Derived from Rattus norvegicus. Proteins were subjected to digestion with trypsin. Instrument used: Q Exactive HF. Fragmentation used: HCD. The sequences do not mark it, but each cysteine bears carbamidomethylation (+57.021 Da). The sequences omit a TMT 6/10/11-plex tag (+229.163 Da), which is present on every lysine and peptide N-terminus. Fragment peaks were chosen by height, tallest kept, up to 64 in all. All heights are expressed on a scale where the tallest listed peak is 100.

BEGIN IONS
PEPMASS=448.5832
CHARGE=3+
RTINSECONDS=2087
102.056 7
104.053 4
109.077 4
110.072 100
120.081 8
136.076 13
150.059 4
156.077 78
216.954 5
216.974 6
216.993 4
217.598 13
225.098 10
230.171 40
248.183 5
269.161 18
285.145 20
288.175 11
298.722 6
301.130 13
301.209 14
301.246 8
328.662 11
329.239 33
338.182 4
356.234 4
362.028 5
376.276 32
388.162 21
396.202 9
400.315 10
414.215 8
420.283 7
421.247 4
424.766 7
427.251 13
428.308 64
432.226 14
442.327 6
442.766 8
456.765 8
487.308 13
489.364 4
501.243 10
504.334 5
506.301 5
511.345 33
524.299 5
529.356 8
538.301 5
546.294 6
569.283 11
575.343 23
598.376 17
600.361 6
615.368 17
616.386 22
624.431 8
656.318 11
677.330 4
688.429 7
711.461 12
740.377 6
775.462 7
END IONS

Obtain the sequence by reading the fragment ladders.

Neutral mass 1342.728 Da (precursor m/z 448.5832, 3+).

y series, reading in from the C-terminus, initial value water plus a proton (19.018):
y1 156.077: +137.059 = H
y2 269.161: +113.084 = L/I
y3 432.226: +163.065 = Y
y4 569.283: +137.057 = H
y5 656.318: +87.035 = S
From: last y ion; to: whole peptide (MH+); difference: 687.42 = a stretch of undetermined residues

Reading from the N-terminal end, the b series starts at a proton (1.007):
b1 329.239: +328.232 = V with the terminal +229.16
b2 428.308: +99.069 = V
b3 575.343: +147.035 = M(+15.99)
b4 688.429: +113.086 = L/I
b5 775.462: +87.033 = S

matched_peptide = VVM(ox)LSHYIH; calculated_mass = 1342.727 Da. The steps do not tell L from I, so the letters chosen there are not shown by the ladders.

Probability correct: 99%
Annotation:
104.053 M immonium
110.072 H immonium
136.076 Y immonium
156.077 y1
225.098 int. SH
230.171 cleaved tag
269.161 y2
285.145 y4^2+
301.130 int. HY
301.246 a1
328.662 y5^2+
329.239 b1
338.182 int. LSH
388.162 int. SHY
400.315 a2
414.215 y3-18
427.251 precursor-64^3+
428.308 b2
432.226 y3
456.765 b6^2+
501.243 int. LSHY
511.345 b3-64
538.301 b7^2+
569.283 y4
575.343 b3
624.431 b4-64
656.318 y5
688.429 b4
711.461 b5-64
775.462 b5